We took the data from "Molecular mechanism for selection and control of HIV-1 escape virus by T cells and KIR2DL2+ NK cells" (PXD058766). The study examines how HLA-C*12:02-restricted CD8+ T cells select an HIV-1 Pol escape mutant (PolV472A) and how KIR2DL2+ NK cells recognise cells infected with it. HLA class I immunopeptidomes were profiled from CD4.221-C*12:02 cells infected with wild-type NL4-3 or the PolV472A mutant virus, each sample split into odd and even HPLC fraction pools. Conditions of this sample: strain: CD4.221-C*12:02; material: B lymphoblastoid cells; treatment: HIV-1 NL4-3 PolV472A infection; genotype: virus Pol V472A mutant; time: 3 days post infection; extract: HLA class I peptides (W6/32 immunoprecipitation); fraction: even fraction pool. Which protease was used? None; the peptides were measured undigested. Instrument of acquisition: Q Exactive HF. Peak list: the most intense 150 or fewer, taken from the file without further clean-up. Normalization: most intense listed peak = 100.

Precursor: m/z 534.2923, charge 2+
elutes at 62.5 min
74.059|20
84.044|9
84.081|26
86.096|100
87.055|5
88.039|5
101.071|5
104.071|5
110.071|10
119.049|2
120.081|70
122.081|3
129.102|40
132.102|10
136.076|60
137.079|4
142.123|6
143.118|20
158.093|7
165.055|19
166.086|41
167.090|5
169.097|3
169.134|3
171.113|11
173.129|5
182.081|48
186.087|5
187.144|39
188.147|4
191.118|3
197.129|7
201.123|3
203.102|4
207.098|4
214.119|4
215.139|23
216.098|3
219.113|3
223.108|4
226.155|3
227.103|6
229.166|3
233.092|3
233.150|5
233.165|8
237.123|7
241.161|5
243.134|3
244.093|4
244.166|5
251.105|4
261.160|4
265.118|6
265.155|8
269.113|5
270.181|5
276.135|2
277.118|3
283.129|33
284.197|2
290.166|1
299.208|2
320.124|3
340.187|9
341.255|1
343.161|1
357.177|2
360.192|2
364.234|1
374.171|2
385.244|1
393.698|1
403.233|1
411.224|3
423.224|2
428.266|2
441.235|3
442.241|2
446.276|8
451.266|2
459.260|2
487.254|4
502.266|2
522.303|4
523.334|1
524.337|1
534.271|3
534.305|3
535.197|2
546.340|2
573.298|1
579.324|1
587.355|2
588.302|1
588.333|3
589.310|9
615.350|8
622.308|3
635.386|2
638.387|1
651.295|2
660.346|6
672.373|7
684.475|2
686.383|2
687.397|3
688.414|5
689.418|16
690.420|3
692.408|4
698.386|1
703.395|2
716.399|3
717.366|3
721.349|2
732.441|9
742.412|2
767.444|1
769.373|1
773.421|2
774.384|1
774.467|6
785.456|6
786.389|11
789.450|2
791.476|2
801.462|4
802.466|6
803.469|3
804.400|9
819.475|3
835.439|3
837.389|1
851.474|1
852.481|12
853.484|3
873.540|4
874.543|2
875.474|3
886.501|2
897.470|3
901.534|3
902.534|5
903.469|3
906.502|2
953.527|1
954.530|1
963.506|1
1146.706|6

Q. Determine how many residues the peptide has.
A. It has 9 residues.

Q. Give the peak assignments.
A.
74.059 → T immonium
84.044 → E-H2O immonium
84.081 → K-NH3 immonium
86.096 → L/I immonium
120.081 → F immonium
136.076 → Y immonium
137.079 → Y immonium 13C
143.118 → a(2)
171.113 → b(2)
182.081 → y(1)
265.118 → y(2)-H2O
283.129 → y(2)
299.208 → b(3)
340.187 → int PEI
374.171 → int FPE
428.266 → b(4)-H2O
441.235 → int PEIT
442.241 → int PEIT 13C
446.276 → b(4)
487.254 → int FPEI
502.266 → int KFPE
622.308 → y(5)
672.373 → b(6)
767.444 → b(7)-H2O
769.373 → y(6)
785.456 → b(7)
886.501 → b(8)
897.470 → y(7)

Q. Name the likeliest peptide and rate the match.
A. AVKFPEITY 99%